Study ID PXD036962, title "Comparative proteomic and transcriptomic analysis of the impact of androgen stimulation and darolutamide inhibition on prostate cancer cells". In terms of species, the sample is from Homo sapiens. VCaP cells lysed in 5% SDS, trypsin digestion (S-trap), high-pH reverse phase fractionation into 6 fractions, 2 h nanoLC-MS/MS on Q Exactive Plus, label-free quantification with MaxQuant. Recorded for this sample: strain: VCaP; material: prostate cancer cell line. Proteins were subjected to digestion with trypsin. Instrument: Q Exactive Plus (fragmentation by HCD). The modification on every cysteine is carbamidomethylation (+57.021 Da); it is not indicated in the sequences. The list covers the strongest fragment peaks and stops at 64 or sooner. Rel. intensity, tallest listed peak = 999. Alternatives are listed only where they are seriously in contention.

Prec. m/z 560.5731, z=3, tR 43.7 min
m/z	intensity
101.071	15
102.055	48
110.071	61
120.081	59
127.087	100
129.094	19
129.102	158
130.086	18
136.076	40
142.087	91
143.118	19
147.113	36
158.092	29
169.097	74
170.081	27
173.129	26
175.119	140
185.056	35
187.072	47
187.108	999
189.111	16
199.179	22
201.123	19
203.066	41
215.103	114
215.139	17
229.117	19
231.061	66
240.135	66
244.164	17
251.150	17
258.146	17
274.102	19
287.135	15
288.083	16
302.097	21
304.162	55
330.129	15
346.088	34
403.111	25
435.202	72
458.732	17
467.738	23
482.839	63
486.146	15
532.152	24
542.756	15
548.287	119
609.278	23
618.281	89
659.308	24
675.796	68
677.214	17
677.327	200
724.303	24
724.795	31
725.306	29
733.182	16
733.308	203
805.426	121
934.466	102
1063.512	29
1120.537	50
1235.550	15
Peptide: DVDDDGEEKELMER
Confidence: near certain, 99%
Modifications: none
Formula: C66H106N18O31S
Calculated mass: 1678.6992 Da
Intensity explained: 72%
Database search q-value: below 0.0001
Source protein: ATP-binding cassette sub-family F member 1 (ABCF1, Q8NE71)
Position in protein: 87-100
Taxon: Homo sapiens
Observed mass: 1678.697 Da
What each peak is:
  102.055 Imm-E
  158.092 y1-NH3
  175.119 y1
  187.072 int. GE
  187.108 a2
  203.066 int. DD-CO
  215.103 b2
  231.061 int. DD
  240.135 int. EK-H2O
  258.146 int. EK
  287.135 y2-NH3
  288.083 int. DDG
  302.097 int. DGE
  304.162 y2
  330.129 b3
  346.088 int. DDD
  403.111 int. DDDG
  435.202 y3
  458.732 y7-H2O(2+)
  467.738 y7(2+)
  548.287 y4
  609.278 y10-H2O(2+)
  618.281 y10(2+)
  675.796 y11(2+)
  677.327 y5
  724.303 y12-H2O(2+)
  724.795 y12-NH3(2+)
  733.308 y12(2+)
  805.426 y6
  934.466 y7
  1063.512 y8
  1120.537 y9
  1235.550 y10